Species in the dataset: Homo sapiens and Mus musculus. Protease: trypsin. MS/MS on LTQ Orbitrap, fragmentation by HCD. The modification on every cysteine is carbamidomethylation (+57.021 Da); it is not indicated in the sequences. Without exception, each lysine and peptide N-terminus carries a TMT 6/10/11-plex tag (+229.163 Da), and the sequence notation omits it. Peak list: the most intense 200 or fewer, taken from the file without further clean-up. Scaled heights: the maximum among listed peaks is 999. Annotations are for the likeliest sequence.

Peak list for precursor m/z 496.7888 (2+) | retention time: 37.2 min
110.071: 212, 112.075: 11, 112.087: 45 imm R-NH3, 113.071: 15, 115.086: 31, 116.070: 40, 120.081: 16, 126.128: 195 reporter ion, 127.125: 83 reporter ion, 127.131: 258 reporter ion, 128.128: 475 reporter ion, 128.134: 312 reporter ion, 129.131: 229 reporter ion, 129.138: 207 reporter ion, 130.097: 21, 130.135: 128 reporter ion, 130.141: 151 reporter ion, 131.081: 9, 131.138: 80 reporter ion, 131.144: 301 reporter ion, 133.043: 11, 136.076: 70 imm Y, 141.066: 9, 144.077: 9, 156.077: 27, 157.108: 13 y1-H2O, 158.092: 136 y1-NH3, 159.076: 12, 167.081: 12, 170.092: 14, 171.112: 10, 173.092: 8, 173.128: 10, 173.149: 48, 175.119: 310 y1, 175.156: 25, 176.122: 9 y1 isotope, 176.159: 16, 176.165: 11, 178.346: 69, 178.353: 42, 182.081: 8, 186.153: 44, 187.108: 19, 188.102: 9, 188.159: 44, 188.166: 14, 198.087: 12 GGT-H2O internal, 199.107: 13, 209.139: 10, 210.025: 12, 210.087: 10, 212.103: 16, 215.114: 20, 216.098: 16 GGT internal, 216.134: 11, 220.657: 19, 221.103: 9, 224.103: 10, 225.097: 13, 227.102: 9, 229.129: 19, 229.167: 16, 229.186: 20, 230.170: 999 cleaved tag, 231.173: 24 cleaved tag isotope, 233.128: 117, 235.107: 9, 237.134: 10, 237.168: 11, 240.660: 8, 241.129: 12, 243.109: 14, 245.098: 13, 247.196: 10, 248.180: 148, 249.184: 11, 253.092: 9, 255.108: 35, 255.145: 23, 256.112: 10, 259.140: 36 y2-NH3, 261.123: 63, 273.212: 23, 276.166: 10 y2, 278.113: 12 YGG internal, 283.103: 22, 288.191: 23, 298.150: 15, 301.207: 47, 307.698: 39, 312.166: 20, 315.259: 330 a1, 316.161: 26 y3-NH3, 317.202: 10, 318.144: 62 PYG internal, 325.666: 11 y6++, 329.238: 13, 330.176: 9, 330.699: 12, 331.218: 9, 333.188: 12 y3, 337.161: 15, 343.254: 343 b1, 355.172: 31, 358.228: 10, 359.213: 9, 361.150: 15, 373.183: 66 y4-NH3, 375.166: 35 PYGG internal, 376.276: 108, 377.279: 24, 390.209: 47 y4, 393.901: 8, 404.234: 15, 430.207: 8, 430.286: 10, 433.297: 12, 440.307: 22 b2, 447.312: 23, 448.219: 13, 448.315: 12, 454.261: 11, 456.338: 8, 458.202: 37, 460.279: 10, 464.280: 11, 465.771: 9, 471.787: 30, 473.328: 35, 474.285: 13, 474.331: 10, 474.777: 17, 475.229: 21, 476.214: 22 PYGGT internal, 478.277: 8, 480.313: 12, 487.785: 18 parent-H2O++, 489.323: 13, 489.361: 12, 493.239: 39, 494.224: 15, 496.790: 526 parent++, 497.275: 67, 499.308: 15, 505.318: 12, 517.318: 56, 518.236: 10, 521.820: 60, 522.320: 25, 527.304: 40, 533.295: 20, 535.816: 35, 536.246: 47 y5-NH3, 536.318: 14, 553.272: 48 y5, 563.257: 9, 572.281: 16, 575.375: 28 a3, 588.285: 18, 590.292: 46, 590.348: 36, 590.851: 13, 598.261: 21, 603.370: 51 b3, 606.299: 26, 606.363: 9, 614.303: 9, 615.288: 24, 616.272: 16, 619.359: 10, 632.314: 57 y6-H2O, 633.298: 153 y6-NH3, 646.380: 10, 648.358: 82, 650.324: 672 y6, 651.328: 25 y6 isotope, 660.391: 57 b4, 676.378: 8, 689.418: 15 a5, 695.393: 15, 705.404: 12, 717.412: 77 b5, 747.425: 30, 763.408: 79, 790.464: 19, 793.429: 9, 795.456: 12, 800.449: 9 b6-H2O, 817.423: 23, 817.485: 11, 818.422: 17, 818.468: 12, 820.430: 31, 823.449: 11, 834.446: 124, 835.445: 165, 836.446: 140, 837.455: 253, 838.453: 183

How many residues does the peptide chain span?
Residue count: 7.

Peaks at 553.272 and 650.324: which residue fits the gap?
It works out to 97.052, which fits proline (P) (residue mass 97.053).

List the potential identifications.
IPYGGTR
ID confidence: 99%